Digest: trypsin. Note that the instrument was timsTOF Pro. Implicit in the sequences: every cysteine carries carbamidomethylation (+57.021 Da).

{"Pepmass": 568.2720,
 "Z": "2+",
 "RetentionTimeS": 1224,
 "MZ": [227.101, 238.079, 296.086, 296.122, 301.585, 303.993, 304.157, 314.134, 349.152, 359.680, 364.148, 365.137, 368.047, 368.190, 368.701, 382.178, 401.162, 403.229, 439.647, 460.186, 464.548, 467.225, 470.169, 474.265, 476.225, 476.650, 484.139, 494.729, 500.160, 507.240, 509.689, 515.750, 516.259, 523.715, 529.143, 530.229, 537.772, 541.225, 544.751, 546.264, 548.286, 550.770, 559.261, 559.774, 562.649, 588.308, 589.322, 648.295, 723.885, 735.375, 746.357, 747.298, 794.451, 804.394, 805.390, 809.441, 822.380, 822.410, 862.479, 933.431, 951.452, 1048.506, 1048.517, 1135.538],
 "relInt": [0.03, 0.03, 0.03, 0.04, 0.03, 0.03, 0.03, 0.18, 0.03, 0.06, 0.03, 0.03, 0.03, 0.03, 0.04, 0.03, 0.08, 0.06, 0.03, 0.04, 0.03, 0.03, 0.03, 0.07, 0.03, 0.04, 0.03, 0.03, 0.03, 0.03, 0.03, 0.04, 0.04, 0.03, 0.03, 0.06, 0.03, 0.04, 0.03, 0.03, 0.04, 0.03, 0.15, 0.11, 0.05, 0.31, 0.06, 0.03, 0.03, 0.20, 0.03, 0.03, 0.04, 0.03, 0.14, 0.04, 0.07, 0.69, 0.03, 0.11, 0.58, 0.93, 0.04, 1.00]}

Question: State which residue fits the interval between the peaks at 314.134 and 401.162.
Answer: They sit 87.028 apart, and that matches serine (S) (residue mass 87.032).

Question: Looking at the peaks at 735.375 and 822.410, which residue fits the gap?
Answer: Peak-to-peak difference 87.035; matches serine (S), residue mass 87.032.

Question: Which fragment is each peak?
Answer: {"304.157": "y2", "403.229": "y3", "474.265": "y4", "588.308": "y5", "735.375": "y6", "368.190": "y6(2+)", "822.410": "y7", "951.452": "y8", "476.225": "y8(2+)", "1048.506": "y9", "314.134": "b3", "401.162": "b4", "359.680": "y6-NH3(2+)", "804.394": "y7-H2O", "805.390": "y7-NH3", "933.431": "y8-H2O", "467.225": "y8-H2O(2+)", "515.750": "y9-H2O(2+)", "296.122": "b3-H2O", "530.229": "b5-H2O", "559.261": "precursor-H2O(2+)", "1135.538": "precursor", "227.101": "internal PE", "349.152": "internal SFN", "364.148": "internal ESF"}

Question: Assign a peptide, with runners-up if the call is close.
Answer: SPESFNAVER [0.99]

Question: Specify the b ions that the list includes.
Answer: b3 and b4.